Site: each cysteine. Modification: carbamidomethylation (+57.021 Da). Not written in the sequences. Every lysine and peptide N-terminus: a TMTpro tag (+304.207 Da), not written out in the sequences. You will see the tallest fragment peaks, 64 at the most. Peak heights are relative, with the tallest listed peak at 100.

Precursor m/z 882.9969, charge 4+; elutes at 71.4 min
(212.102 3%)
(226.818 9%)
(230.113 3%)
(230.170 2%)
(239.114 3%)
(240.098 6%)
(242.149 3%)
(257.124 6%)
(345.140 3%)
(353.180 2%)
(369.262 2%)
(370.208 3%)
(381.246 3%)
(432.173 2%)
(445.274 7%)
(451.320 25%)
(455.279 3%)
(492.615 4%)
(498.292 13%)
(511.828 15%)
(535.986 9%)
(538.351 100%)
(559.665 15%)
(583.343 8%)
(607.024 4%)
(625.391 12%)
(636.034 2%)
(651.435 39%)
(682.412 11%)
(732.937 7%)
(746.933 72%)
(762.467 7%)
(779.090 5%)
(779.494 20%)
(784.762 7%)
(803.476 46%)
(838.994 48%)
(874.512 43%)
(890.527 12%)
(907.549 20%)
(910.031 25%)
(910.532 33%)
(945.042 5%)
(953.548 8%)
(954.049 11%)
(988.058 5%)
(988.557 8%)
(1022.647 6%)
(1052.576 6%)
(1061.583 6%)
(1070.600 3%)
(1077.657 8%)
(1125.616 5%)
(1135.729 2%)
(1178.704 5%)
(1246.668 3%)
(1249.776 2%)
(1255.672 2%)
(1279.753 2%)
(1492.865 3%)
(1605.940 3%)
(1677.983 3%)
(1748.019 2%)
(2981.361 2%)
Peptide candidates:
  KVADLNNEIAAASSEQTTGIQQISK, firm, 99%
Modifications: only the fixed ones; Monoisotopic mass: 3527.9617 Da; Precursor error: -0.9 ppm; Backbone bonds with an ion: 20 of 24; Source protein: Methyl accepting chemotaxis protein (Bd1872, Q6MLY1); Measured neutral mass: 3527.958 Da; Residues the ladder does not order: V2-D4, S14-E15, G19-I20
What each peak is:
212.102 → internal QT-H2O
230.113 → internal QT
242.149 → internal IQ
257.124 → internal QQ
345.140 → internal SEQ
369.262 → b_1++
370.208 → internal IQQ
381.246 → y_4-H2O++
432.173 → internal SSEQ
445.274 → y_5-H2O++
451.320 → y_1
511.828 → b_4++
538.351 → y_2
625.391 → b_6++
651.435 → y_3
682.412 → b_7++
746.933 → b_8++
762.467 → y_4-NH3
779.494 → y_4
803.476 → b_9++
838.994 → b_10++
874.512 → b_11++
890.527 → y_5-NH3
907.549 → y_5
910.031 → b_12++
910.532 → b_12++ iso1
945.042 → b_13-NH3++
953.548 → b_13++
954.049 → b_13++ iso1
988.058 → b_14-H2O++
988.557 → b_14-NH3++
1022.647 → b_4
1052.576 → b_15-H2O++
1061.583 → b_15++
1077.657 → y_7
1125.616 → b_16++
1135.729 → b_5
1178.704 → y_8
1246.668 → b_19-NH3++
1249.776 → b_6
1279.753 → y_9
1492.865 → b_8
1605.940 → b_9
1748.019 → b_11

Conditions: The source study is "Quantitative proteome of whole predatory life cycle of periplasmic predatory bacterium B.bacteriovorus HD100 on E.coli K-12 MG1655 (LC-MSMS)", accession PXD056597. The biological source of the sample is Bdellovibrio bacteriovorus HD100. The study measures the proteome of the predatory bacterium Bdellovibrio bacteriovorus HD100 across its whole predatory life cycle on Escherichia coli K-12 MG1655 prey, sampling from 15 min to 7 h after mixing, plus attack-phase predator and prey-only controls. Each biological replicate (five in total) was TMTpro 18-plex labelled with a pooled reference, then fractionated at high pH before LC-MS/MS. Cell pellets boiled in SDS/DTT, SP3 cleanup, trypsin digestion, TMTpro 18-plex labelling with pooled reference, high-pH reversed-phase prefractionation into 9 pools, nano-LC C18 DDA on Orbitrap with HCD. Sample details: strain: HD100 and K-12 MG1655; material: cell pellet; genotype: wild type; medium: Ca/HEPES buffer. Digestion enzyme: trypsin. Note that the instrument was Orbitrap Fusion Lumos.